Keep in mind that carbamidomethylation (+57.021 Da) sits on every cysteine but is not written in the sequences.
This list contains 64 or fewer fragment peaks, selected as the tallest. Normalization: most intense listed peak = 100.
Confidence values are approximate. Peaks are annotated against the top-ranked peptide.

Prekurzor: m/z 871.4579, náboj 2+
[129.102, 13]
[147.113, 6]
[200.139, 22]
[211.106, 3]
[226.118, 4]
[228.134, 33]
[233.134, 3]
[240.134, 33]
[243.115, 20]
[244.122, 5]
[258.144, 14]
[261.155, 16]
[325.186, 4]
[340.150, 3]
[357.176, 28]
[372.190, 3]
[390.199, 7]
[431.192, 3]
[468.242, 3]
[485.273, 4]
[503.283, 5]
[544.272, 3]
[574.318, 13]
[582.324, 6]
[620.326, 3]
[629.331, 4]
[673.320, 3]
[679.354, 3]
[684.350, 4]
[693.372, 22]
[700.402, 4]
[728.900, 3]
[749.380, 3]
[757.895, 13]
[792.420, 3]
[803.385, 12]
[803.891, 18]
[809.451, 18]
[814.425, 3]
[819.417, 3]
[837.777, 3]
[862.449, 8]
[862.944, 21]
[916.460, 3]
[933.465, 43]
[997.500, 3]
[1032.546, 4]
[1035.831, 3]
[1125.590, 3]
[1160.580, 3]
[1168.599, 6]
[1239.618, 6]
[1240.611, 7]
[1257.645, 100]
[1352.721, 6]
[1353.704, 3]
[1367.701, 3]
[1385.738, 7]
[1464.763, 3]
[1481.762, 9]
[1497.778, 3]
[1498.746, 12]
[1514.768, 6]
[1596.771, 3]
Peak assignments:
y1: 147.113
y2: 261.155
y3: 390.199
y4: 503.283
y5: 574.318
y8: 933.465
y9: 1032.546
y10: 1160.580
y11: 1257.645
y11^2+: 629.331
y12: 1385.738
y12^2+: 693.372
y13: 1514.768
y13^2+: 757.895
b2: 228.134
b3: 357.176
b4: 485.273
b5: 582.324
b7: 809.451
b10: 1168.599
b11^2+: 620.326
b12: 1352.721
b13: 1481.762
y1-18: 129.102
y3-18: 372.190
y11-17: 1240.611
y13-17^2+: 749.380
b2-17: 211.106
b3-17: 340.150
b4-17: 468.242
b7-17: 792.420
a2: 200.139
precursor-18^2+: 862.449
precursor-17^2+: 862.944
internal-PQ: 226.118
internal-EK-18: 240.134
internal-EK: 258.144
internal-PQV: 325.186
internal-PFDA: 431.192
internal-PFDAIE: 673.320
First choice: NIEKPQVPFDAIENK (confident)
Modified residues: none
Elemental formula: C78H124N20O25
Theoretical neutral mass: 1740.9046 Da
Backbone bonds with an ion: 11 of 14
Observed mass: 1740.901 Da
Residues whose order the peaks leave open: N1-I2, P8-D10

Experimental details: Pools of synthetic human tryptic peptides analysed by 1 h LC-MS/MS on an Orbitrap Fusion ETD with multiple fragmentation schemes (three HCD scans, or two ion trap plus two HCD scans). Sample conditions: run type: standard. Fragmentation was done with HCD. These are synthetic peptides, not a digest.